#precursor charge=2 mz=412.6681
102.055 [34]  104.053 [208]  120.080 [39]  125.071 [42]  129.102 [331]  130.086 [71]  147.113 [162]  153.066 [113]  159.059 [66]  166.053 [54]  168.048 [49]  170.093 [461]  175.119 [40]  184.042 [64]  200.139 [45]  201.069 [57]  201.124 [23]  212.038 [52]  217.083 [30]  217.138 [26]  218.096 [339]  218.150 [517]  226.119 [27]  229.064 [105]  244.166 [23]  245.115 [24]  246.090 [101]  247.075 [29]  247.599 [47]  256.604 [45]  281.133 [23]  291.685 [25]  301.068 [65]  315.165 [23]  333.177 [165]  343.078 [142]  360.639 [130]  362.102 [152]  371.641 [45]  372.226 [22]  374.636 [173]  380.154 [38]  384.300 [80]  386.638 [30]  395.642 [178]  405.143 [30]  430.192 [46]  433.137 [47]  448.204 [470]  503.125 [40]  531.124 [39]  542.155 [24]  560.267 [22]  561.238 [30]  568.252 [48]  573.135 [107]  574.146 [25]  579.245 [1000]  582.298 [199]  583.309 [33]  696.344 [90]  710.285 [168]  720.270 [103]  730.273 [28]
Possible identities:
  NMMDDAK, confident
Formula: C31H53N9O13S2 | Monoisotopic mass: 823.3204 Da | Error: +1.5 ppm | Backbone bonds with an ion: 6 of 6 | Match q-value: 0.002 | From protein: Ferrous iron transport protein B (SAMN02745219_02510, A0A1M6J5A2) | Protein positions: 124-130 | Neutral mass: 823.322 Da | Termini: one end was not made by the enzyme | Residues the ladder does not order: none
What each peak is:
102.055 [34](?)  104.053 [208](imm M)  120.080 [39](?)  125.071 [42](?)  129.102 [331](y1-H2O)  130.086 [71](y1-NH3)  147.113 [162](y1)  153.066 [113](?)  159.059 [66](?)  166.053 [54](?)  168.048 [49](?)  170.093 [461](?)  175.119 [40](?)  184.042 [64](?)  200.139 [45](y2-H2O)  201.069 [57](?)  201.124 [23](y2-NH3)  212.038 [52](?)  217.083 [30](?)  217.138 [26](?)  218.096 [339](a2)  218.150 [517](y2)  226.119 [27](?)  229.064 [105](b2-NH3)  244.166 [23](?)  245.115 [24](?)  246.090 [101](b2)  247.075 [29](MD internal)  247.599 [47](?)  256.604 [45](?)  281.133 [23](?)  291.685 [25](?)  301.068 [65](?)  315.165 [23](y3-H2O)  333.177 [165](y3)  343.078 [142](?)  360.639 [130](?)  362.102 [152](MDD internal)  371.641 [45](?)  372.226 [22](?)  374.636 [173](?)  380.154 [38](?)  384.300 [80](?)  386.638 [30](?)  395.642 [178](?)  405.143 [30](?)  430.192 [46](y4-H2O)  433.137 [47](MDDA internal)  448.204 [470](y4)  503.125 [40](?)  531.124 [39](?)  542.155 [24](?)  560.267 [22](?)  561.238 [30](y5-H2O)  568.252 [48](?)  573.135 [107](?)  574.146 [25](?)  579.245 [1000](y5)  582.298 [199](?)  583.309 [33](?)  696.344 [90](?)  710.285 [168](y6)  720.270 [103](?)  730.273 [28](?)

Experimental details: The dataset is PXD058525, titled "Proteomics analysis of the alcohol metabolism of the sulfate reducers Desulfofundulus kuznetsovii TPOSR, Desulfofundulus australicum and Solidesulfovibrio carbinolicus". Sample details: organism: Desulfofundulus kuznetsovii; strain: TPOSR; material: cells; genotype: wild type; treatment: electron donor: lactate (control); dose: 20 mM; time: mid-exponential phase; setting: 55 °C. Enzyme: trypsin. Note that the data were acquired on Orbitrap Exploris 480 with HCD fragmentation.